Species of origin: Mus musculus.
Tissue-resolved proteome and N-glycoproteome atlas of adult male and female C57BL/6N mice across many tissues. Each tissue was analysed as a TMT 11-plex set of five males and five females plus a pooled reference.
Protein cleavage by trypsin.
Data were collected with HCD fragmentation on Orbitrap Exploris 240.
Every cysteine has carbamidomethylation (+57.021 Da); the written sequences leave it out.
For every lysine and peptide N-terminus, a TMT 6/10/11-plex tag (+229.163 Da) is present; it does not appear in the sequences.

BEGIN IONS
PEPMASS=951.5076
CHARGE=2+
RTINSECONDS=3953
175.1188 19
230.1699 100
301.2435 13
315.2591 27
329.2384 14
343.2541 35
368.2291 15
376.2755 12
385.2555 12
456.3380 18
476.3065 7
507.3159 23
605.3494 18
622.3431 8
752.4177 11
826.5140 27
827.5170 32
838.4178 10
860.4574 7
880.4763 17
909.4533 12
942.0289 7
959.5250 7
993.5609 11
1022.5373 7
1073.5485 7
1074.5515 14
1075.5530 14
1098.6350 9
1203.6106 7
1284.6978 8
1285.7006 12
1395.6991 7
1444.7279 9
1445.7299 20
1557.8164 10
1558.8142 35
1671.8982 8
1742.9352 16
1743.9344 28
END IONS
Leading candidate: VFEFQLASEDMK (confidence 99%)
Modifications: only the fixed ones | Theoretical neutral mass: 1901.0010 Da | Explained intensity: 40% | Bonds covered: 10 of 11 | Protein's organism: Mus musculus | Precursor neutral mass: 1901.001 Da
Ion assignments:
whole tag	230.1699
a1	301.2435
b1	329.2384
y1	376.2755
b2	476.3065
y2	507.3159
b3	605.3494
y3	622.3431
b4	752.4177
y5	838.4178
b5	880.4763
y6	909.4533
b6	993.5609
y7	1022.5373
b10	1395.6991